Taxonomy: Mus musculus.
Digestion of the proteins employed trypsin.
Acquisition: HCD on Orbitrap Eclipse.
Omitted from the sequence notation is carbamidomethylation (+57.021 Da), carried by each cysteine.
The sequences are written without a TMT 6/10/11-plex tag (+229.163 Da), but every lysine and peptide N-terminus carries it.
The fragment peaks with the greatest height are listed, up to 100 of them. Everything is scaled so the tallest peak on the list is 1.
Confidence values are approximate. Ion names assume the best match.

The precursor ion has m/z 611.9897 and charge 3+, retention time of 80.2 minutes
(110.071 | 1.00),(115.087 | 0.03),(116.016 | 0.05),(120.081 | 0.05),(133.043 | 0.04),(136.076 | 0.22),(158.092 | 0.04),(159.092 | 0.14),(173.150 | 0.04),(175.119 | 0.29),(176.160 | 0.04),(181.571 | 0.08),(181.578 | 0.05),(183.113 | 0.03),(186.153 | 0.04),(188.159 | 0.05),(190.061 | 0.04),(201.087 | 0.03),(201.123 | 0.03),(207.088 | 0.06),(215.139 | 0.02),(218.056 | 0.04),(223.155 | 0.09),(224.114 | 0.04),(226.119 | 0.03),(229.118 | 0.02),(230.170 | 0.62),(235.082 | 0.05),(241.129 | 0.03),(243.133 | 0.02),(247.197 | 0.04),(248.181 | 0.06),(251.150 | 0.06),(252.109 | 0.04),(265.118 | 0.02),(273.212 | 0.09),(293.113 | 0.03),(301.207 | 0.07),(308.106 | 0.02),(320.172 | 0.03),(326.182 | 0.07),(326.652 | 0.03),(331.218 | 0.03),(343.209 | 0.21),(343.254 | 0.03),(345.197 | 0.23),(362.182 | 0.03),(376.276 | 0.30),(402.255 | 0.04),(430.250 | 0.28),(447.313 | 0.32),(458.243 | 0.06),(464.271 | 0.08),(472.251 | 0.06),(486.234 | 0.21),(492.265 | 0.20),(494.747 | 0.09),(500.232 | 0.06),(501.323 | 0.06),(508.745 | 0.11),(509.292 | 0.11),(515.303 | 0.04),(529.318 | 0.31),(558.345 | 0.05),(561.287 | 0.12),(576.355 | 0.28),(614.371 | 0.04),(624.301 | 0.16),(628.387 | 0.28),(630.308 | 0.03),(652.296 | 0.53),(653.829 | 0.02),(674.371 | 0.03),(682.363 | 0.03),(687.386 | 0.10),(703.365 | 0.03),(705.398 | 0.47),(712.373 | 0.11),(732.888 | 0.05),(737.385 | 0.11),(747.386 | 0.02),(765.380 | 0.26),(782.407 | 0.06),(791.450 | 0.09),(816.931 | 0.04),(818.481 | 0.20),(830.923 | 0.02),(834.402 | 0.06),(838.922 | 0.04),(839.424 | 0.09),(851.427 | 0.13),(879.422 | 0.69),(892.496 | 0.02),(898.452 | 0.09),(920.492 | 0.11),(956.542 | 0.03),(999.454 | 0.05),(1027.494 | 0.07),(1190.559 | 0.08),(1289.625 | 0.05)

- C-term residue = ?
  K, that is, lysine.

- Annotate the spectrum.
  [(110.071, "immonium H"), (120.081, "immonium F"), (133.043, "immonium C(cam)"), (201.087, "internal EA"), (215.139, "internal LE-CO"), (223.155, "internal HL-CO"), (224.114, "internal NH-CO"), (230.170, "tag ion"), (243.133, "internal LE"), (251.150, "internal HL"), (252.109, "internal NH"), (308.106, "internal FC"), (345.197, "b1"), (376.276, "y1"), (447.313, "y2"), (464.271, "a2"), (492.265, "b2"), (500.232, "b6-NH3²⁺"), (508.745, "b6²⁺"), (558.345, "y3-H2O"), (576.355, "y3"), (624.301, "a3"), (652.296, "b3"), (687.386, "y4-H2O"), (705.398, "y4"), (737.385, "a4"), (765.380, "b4"), (818.481, "y5"), (851.427, "a5"), (879.422, "b5"), (999.454, "b6-NH3")]

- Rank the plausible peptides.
  DFCLNHLEEAK [0.99]

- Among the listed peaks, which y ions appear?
  y1, y2, y3, y4 and y5.